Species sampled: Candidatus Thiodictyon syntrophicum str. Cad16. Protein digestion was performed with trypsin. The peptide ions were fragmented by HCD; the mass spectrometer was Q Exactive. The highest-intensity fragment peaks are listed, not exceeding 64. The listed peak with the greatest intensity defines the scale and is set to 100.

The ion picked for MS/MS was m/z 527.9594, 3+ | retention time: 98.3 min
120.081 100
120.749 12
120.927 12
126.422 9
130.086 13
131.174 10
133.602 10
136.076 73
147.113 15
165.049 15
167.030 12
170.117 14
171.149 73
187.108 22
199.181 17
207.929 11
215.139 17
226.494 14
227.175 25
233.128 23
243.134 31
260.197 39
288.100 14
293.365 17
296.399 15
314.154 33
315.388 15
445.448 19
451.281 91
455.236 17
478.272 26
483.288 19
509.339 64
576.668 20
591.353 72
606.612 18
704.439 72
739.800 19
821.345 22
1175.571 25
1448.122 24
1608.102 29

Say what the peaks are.
120.081: Imm-F
130.086: y1-NH3
136.076: Imm-Y
147.113: y1
215.139: a2
243.134: b2
260.197: y2
478.272: y4
591.353: y5
704.439: y6

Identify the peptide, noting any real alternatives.
LEIDFPYLLSMIK, confident, 99%

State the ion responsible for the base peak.
The annotation at m/z 120.081 is Imm-F, which stands for the immonium ion of phenylalanine.

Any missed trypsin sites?
No missed cleavages.

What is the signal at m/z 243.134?
m/z: 243.134 | Ion: b2 | Description: the first 2 residues (LE), charge 1+

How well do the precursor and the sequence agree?
The theoretical m/z is 527.9581, which gives an error of +2.5 ppm.